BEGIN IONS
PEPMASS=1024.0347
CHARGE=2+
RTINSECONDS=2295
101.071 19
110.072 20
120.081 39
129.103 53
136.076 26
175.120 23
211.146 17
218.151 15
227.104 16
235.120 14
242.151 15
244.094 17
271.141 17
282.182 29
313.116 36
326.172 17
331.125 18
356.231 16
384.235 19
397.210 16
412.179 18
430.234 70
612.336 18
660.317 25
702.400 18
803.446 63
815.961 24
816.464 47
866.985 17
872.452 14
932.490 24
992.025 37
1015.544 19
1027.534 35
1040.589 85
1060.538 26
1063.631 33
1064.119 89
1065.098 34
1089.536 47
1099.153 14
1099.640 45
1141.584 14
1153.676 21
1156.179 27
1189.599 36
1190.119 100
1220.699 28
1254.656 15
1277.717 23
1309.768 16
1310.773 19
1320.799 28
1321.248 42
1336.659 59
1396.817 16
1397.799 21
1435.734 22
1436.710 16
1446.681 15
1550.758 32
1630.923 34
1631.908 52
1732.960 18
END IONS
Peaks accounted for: 175.120 y1 +R; 803.446 y7; 932.490 y8 +E; 1189.599 y10 +EQ; 1336.659 y11 +F; 1435.734 y12 +V; 1550.758 y13 +D; 242.151 b3 +LAG; 612.336 b7; 660.317 y11-NH3 2+; 271.141 internal-AGAA; 101.071 imm Q; 120.081 imm F; 136.076 imm Y
Interpretation: LAGAALDVFEQEPYTGPLR
ID confidence: very high
Modifications: none
Formula: C93H143N23O29
Error: +6.2 ppm
Explained intensity: 22%
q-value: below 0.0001
Organism: Nitratidesulfovibrio vulgaris
Observed mass: 2046.055 Da
Residues whose order the peaks leave open: L1-G3, A4-L6, E10-Q11, P13-L18

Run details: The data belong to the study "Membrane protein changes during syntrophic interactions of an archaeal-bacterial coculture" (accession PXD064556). Species listed for the study: Nitratidesulfovibrio vulgaris str. Hildenborough and Methanococcus maripaludis S2. Sample conditions: material: whole cells; medium: CCMA medium, anaerobic, 37 °C; time: stationary phase. Digested with trypsin. Fragmentation by HCD; spectra measured on Orbitrap Exploris 480.